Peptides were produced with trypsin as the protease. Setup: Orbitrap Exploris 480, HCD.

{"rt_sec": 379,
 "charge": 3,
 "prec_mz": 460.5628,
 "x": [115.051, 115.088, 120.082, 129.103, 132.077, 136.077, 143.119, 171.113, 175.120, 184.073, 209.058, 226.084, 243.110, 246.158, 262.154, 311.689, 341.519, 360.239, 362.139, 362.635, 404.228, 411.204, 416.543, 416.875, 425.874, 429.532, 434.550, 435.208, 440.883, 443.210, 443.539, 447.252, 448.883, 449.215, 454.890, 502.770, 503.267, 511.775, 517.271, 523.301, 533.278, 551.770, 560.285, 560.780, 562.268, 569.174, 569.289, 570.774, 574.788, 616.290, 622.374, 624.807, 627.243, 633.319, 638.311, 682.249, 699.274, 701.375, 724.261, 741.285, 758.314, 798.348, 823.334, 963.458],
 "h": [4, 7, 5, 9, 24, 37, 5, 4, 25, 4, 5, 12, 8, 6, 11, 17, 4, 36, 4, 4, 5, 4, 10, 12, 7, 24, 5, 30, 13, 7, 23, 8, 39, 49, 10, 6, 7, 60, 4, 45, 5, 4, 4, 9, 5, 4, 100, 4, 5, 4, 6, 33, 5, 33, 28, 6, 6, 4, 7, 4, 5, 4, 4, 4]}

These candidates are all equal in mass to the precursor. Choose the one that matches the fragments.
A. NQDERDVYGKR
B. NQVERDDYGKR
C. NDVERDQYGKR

Select A (NQDERDVYGKR). Tally of matched b and y ions: 12 for A, 7 for B and 5 for C.

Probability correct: 0.99
Ion assignments: 569.289 y9++; 511.775 y8++; 523.301 y4; 136.077 imm. Y; 360.239 y3; 624.807 y10-NH3++; 633.319 y10++; 175.120 y1; 311.689 y5++; 226.084 b2-NH3; 262.154 y4++; 454.890 parent-NH3+++; 560.780 y9-NH3++; 447.252 y7++; 243.110 b2; 503.267 y8-NH3++; 502.770 y8-H2O++; 622.374 y5; 758.314 b6; 741.285 b6-NH3; 560.285 y9-H2O++; 341.519 y8+++